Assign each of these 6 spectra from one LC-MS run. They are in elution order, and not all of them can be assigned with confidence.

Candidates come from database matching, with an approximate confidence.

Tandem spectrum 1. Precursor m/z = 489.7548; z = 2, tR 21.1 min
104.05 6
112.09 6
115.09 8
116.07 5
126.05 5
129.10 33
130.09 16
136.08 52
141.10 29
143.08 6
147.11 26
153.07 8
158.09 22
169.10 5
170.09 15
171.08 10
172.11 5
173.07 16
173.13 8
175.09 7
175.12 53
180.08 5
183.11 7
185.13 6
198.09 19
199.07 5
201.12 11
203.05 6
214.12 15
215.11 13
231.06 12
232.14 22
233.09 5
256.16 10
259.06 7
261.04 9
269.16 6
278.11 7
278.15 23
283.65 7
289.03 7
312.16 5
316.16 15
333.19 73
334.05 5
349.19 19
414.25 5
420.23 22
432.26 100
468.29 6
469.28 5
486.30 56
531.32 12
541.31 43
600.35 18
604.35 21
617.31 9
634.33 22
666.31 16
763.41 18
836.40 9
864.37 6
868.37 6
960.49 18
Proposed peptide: QSYNPTIR
Confidence: 99%
Calculated monoisotopic mass: 977.4930 Da; Bonds covered: 4 of 7; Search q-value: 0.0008
Assignments: {"imm. R-NH3": 112.09, "imm. Y": 136.08, "y1-NH3": 158.09, "y1": 175.12, "b2-H2O": 198.09, "b2-NH3": 199.07, "y4-H2O": 468.29, "y4-NH3": 469.28, "y4": 486.30, "y5": 600.35, "y6": 763.41}

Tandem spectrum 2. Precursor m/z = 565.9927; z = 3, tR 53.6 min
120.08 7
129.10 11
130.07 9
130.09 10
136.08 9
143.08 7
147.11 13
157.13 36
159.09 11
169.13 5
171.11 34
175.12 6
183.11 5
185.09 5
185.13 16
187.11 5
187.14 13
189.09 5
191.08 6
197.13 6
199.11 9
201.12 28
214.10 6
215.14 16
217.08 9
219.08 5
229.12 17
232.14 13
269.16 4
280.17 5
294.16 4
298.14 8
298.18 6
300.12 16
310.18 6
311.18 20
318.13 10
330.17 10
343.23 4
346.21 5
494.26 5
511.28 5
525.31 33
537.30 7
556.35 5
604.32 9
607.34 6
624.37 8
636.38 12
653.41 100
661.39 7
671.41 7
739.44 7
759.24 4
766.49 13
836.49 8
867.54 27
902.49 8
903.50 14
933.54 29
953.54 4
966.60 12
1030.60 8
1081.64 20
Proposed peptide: LASETIDVTLPGRPVK
Confidence: 99%
Calculated monoisotopic mass: 1694.9567 Da; Bonds covered: 9 of 15; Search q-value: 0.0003
Assignments: {"y1-H2O": 129.10, "y1-NH3": 130.09, "y1": 147.11, "a2": 157.13, "b2": 185.13, "int(SET-H2O)": 300.12, "int(PGR)": 311.18, "int(SET)": 318.13, "int(TID)": 330.17, "y3": 343.23, "y5": 556.35, "y6-NH3": 636.38, "y6": 653.41, "y7": 766.49, "y8": 867.54, "y9": 966.60, "y10": 1081.64}

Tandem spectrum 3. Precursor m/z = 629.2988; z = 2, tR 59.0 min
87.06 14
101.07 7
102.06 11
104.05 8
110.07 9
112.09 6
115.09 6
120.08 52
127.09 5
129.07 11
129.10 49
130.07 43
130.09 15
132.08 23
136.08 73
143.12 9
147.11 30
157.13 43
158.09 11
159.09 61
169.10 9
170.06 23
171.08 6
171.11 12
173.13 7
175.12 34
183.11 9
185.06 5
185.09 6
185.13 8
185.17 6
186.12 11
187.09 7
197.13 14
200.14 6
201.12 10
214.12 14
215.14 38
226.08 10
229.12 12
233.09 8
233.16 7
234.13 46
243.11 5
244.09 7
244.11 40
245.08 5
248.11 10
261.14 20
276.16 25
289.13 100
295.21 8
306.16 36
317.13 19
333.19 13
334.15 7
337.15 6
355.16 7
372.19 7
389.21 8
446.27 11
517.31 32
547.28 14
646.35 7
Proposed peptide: WFYDVSANQK
Confidence: 90%
Calculated monoisotopic mass: 1256.5826 Da; Bonds covered: 4 of 9; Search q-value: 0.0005
Assignments: {"imm. N": 87.06, "imm. Q": 101.07, "imm. F": 120.08, "y1-H2O": 129.10, "y1-NH3": 130.09, "imm. Y": 136.08, "y1": 147.11, "imm. W": 159.09, "a2": 306.16, "y3-NH3": 372.19, "y3": 389.21, "y5": 547.28, "y6": 646.35}

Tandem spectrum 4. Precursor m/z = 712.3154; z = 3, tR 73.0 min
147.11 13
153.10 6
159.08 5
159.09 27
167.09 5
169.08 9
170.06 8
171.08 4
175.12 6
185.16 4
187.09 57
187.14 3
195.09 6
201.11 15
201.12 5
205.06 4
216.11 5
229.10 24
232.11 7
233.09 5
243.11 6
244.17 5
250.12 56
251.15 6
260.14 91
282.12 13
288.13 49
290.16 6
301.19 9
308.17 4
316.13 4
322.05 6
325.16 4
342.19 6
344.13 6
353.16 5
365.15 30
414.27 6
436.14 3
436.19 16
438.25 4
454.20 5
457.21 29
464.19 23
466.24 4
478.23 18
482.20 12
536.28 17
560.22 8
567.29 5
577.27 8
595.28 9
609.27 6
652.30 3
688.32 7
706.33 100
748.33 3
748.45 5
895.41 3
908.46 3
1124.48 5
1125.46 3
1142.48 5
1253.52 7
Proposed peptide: TWEASGHLGNFNDPMIDCK
Confidence: 65%
Could also be: TWEASGHIGNFNDPMIDCK - 25%
Leucine and isoleucine cannot be told apart here.
Assignments, assuming the first: {"y1": 147.11, "int(AS)": 159.08, "imm. W": 159.09, "int(GH-CO)": 167.09, "int(GH)": 195.09, "int(PM-CO)": 201.11, "int(PM)": 229.10, "y2-H2O": 232.11, "y2-NH3": 233.09, "y2": 250.12, "int(HL)": 251.15, "a2": 260.14, "int(SGH)": 282.12, "b2": 288.13, "int(GHL)": 308.17, "int(WE)": 316.13, "int(PMI)": 342.19, "int(DPM)": 344.13, "int(ASGH)": 353.16, "y3": 365.15, "int(DPMI)": 457.21, "y4": 478.23, "int(PMIDC)": 560.22, "y5": 609.27, "y6-H2O": 688.32, "y6": 706.33, "y11": 1253.52}

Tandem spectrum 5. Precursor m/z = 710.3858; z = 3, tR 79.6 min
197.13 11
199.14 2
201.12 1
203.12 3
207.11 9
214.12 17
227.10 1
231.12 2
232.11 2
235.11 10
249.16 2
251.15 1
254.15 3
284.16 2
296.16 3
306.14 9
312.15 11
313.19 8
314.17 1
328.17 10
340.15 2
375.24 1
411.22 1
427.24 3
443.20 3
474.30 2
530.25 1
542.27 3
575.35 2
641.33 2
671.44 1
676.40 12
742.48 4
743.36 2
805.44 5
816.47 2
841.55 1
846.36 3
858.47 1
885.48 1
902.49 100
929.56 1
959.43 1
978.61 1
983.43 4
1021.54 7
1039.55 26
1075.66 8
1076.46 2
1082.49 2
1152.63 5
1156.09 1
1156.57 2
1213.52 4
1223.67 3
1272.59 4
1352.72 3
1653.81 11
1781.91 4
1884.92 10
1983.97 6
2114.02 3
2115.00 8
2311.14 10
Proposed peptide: YAALSGTSMATPHVAGALGLIK
Confidence: 90%
Calculated monoisotopic mass: 2128.1351 Da; Bonds covered: 7 of 21; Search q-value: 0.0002
Assignments: {"a2": 207.11, "b2": 235.11, "b3": 306.14, "y7": 671.44, "y8": 742.48, "y9": 841.55, "y10": 978.61, "y11": 1075.66}
Probable co-eluting peptide: NVVVDPVMVCKGEDEALHPETTVSLR (4+), giving b2 214.12, b3 313.19, y3 375.24, y4 474.30, y5 575.35, y6 676.40, y7 805.44, y8 902.49, y9 1039.55, y11 1223.67, y12 1352.72, y15 1653.81, y16 1781.91, y17 1884.92, y18 1983.97, y21 2311.14

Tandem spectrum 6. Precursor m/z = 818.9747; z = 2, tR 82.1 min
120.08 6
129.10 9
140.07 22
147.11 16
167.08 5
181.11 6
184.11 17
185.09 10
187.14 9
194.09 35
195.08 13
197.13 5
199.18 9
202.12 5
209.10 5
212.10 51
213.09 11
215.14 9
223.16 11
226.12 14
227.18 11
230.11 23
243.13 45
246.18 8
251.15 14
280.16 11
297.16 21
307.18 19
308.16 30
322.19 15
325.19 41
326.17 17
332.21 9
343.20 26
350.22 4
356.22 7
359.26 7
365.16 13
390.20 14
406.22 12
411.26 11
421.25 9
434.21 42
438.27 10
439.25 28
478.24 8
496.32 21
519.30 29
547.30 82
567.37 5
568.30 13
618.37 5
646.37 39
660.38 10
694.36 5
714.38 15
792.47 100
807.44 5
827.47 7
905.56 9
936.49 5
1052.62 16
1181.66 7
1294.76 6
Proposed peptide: QTILEFIPQAHIVK
Confidence: 99%
Calculated monoisotopic mass: 1635.9348 Da; Bonds covered: 10 of 13; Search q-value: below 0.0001
Assignments: {"imm. F": 120.08, "y1-H2O": 129.10, "y1": 147.11, "int(AH-CO)": 181.11, "int(TI-CO)": 187.14, "int(TI-H2O)": 197.13, "int(IL-CO)": 199.18, "a2": 202.12, "int(AH)": 209.10, "b2-H2O": 212.10, "b2-NH3": 213.09, "int(TI)": 215.14, "int(HI-CO)": 223.16, "int(PQ)": 226.12, "int(IL)": 227.18, "b2": 230.11, "int(LE)": 243.13, "y2": 246.18, "int(HI)": 251.15, "int(PQA)": 297.16, "int(AHI)": 322.19, "b3-H2O": 325.19, "b3-NH3": 326.17, "b3": 343.20, "int(HIV)": 350.22, "int(ILE)": 356.22, "y3": 359.26, "int(LEF)": 390.20, "int(AHIV)": 421.25, "int(PQAH)": 434.21, "b4-H2O": 438.27, "b4-NH3": 439.25, "y4": 496.32, "int(PQAHI)": 547.30, "int(PQAHIV)": 646.37, "b6-H2O": 714.38, "y7": 792.47, "b7-H2O": 827.47, "y8": 905.56, "y9": 1052.62, "y10": 1181.66, "y11": 1294.76}

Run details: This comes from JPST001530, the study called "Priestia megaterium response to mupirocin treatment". Material from Priestia megaterium NBRC 15308 = ATCC 14581 was analysed. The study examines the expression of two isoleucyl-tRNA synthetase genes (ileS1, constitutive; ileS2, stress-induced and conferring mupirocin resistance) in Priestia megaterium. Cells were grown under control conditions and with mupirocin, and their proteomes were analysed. Sample details: strain: NBRC 15308 (ATCC 14581). Protein cleavage by trypsin. These spectra were measured on Q Exactive.